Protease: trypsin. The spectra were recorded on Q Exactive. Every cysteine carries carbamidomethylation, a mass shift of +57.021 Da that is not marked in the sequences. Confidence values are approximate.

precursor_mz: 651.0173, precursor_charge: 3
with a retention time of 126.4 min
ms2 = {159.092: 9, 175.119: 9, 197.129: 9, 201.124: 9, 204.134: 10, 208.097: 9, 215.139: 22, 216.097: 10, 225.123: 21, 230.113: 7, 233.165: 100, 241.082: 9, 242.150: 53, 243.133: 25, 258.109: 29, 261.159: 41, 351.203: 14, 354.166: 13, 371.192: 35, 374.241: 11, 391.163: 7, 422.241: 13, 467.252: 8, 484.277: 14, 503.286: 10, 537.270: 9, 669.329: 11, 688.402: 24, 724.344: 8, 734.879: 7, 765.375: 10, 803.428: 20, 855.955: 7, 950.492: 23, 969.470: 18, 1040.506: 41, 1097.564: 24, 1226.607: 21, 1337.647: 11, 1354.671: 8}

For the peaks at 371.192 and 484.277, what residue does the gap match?
gap=113.085; residue=leucine or isoleucine (L/I); residue mass=113.084

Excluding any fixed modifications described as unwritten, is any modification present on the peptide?
Modifications to report: none.

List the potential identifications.
IQELLQEFFDGKELNK (99%)

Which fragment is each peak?
215.139 internal EL-CO, 225.123 b2-NH3, 230.113 internal QE-CO, 242.150 b2, 243.133 internal EL, 258.109 internal QE, 261.159 y2, 354.166 b3-NH3, 371.192 b3, 374.241 y3, 467.252 b4-NH3, 484.277 b4, 503.286 y4, 669.329 y11-NH3²⁺, 688.402 y6, 803.428 y7, 950.492 y8, 1097.564 y9, 1226.607 y10, 1337.647 y11-NH3, 1354.671 y11

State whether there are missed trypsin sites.
1, namely after K12.

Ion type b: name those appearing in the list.
b2, b3 and b4.

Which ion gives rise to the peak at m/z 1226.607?
The peak at m/z 1226.607 is y10: the last 10 residues (EFFDGKELNK), charge 1+.